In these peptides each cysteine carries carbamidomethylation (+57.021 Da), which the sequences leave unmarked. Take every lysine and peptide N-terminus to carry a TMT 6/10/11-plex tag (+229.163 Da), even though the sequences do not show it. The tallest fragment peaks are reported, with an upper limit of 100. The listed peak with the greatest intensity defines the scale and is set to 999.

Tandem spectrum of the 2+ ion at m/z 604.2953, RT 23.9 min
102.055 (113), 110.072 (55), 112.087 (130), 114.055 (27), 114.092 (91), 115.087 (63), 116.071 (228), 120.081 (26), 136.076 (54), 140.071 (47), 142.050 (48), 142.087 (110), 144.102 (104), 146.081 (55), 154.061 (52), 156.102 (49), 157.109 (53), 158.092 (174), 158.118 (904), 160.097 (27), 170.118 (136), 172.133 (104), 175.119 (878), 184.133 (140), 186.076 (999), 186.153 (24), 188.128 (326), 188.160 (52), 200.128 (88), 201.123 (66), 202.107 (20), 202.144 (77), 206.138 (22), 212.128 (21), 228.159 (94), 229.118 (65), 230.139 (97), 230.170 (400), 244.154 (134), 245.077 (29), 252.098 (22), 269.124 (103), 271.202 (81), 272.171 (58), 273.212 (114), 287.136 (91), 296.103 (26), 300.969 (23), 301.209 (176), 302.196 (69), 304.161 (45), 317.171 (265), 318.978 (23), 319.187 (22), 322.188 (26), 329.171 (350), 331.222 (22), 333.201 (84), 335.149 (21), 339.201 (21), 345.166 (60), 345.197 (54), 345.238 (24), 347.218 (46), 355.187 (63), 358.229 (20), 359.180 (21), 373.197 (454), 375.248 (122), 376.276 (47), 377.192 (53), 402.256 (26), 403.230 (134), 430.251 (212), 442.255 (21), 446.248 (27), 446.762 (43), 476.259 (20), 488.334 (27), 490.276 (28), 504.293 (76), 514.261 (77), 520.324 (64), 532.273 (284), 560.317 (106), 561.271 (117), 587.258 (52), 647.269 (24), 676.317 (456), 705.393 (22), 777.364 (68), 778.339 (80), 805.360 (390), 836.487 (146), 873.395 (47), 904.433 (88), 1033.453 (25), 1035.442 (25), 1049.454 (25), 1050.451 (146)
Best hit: AEMDEVER - 99%
Theoretical neutral mass: 1206.5753 Da; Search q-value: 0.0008; From protein: Protein diaphanous homolog 1 (Diaph1, O08808); Location: 278-285; Taxon: Mus musculus; Measured neutral mass: 1206.576 Da; Order not fixed by the main ion series: M3-D4
Fragment assignments: 175.119 is y1, 304.161 is y2, 403.230 is y3, 532.273 is y4, 778.339 is y6, 301.209 is b1, 430.251 is b2, 676.317 is b4, 805.360 is b5, 904.433 is b6, 157.109 is y1-H2O, 158.092 is y1-NH3, 287.136 is y2-NH3, 514.261 is y4-H2O, 273.212 is a1, 402.256 is a2, 777.364 is a5, 102.055 is imm E, 112.087 is imm R-NH3, 230.170 is intact tag

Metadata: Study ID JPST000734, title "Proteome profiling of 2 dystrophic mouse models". Sample source (organism): Mus musculus. Sample conditions: strain: C57BL/6 background; material: tibialis anterior muscle; health: mixed: healthy and Duchenne muscular dystrophy models; time: 80 weeks of age; multiplexed genotypes: wild type, mdx, mdx52 (3 mice each); fraction: IEF fraction 16. Protein cleavage by trypsin. The measurements used Q Exactive as the mass spectrometer and HCD for fragmentation.